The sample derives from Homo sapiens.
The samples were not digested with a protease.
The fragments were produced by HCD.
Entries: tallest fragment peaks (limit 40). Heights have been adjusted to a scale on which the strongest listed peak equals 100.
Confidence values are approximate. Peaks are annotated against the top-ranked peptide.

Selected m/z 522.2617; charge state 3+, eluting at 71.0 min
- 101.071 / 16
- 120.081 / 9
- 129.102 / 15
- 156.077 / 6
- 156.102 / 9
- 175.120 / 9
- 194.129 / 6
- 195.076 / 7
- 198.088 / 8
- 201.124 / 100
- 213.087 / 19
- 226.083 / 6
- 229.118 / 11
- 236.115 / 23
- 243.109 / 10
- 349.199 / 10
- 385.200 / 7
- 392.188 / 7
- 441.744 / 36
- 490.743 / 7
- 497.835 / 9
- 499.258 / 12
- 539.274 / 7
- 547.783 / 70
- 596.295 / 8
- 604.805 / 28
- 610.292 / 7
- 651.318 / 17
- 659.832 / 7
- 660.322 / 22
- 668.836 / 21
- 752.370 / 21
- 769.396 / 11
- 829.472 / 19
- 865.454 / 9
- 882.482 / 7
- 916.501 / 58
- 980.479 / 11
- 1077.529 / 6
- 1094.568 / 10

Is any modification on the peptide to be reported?
No, none to report.

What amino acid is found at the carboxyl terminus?
That is arginine (R).

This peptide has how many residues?
Residues: 13.

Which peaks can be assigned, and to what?
175.120 -> y1 +R | 769.396 -> y6 | 385.200 -> y6(2+) | 882.482 -> y7 +I | 441.744 -> y7(2+) | 499.258 -> y8(2+) +D | 1094.568 -> y9 +P | 547.783 -> y9(2+) | 604.805 -> y10(2+) +N | 668.836 -> y11(2+) +Q | 229.118 -> b2 +DI | 651.318 -> y5-NH3 | 752.370 -> y6-NH3 | 865.454 -> y7-NH3 | 980.479 -> y8-NH3 | 490.743 -> y8-NH3(2+) | 1077.529 -> y9-NH3 | 539.274 -> y9-NH3(2+) | 596.295 -> y10-NH3(2+) | 659.832 -> y11-H2O(2+) | 660.322 -> y11-NH3(2+) | 201.124 -> a2 | 213.087 -> internal PD | 243.109 -> internal QN | 101.071 -> imm Q

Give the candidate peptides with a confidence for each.
  DIQNPDITSSRYR - very strong, 99%

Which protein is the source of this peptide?
Actin nucleation-promoting factor WAS (WAS, P42768), residues 201 to 213.

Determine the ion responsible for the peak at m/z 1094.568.
Peak m/z 1094.568 -> y9: the last 9 residues (PDITSSRYR), charge 1+.

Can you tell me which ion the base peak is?
The peak at m/z 201.124 is the ion a2, which here means the first 2 residues (DI), charge 1+, minus CO.